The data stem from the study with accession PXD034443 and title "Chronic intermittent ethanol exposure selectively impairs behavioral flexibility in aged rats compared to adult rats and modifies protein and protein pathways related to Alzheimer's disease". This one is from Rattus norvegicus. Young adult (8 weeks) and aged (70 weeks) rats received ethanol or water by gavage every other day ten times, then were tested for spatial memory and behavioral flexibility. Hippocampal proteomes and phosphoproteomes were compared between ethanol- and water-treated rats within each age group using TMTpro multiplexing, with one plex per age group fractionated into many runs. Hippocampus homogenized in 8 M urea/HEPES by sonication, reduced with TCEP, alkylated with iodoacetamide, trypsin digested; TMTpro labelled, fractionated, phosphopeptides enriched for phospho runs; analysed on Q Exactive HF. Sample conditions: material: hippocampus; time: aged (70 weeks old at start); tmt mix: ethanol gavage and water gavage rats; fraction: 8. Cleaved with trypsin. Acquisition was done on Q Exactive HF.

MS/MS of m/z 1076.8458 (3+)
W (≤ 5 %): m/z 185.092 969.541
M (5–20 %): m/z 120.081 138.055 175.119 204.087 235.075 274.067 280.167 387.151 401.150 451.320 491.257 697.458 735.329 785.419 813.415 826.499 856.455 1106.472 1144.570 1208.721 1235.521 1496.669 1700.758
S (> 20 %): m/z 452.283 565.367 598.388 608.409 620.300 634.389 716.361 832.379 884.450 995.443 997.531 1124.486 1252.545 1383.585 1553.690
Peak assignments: y1 +R at 175.119, y4 +QTS at 491.257, y5 +E at 620.300, y6 +D at 735.329, y7 +P at 832.379, y8 +Y at 995.443, y9 +E at 1124.486, y10 +Q at 1252.545, y11 +M at 1383.585, y12 +L at 1496.669, y13 +G at 1553.690, y14 +F at 1700.758, b1 +(tmtpro)-F at 452.283, b2 +L at 565.367, b3 +C(triox) at 716.361, b4 +P at 813.415, b5 +A at 884.450, b6 +I at 997.531, b7 +M(ox) at 1144.570, y9-H2O at 1106.472, y10-NH3 at 1235.521, a4 at 785.419, a5 at 856.455, a6 at 969.541, internal-SP at 185.092, internal-M(ox)S at 235.075, imm(F) at 120.081
Best candidate: (tmtpro)-FLC(triox)PAIM(ox)SPSLFGLMQEYPDEQTSR [0.90]
Modifications: a TMTpro tag on the N-terminus, trioxidation on C3 and oxidation on M7 | Molecular formula: C135[13C]7H219N31[15N]2O46S3 | Calculated mass: 3227.5150 Da | Precursor mass error: +0.2 ppm | Intensity explained: 68% | Bonds covered: 19 of 24 | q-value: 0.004 | Protein's organism: Rattus norvegicus | Precursor neutral mass: 3227.516 Da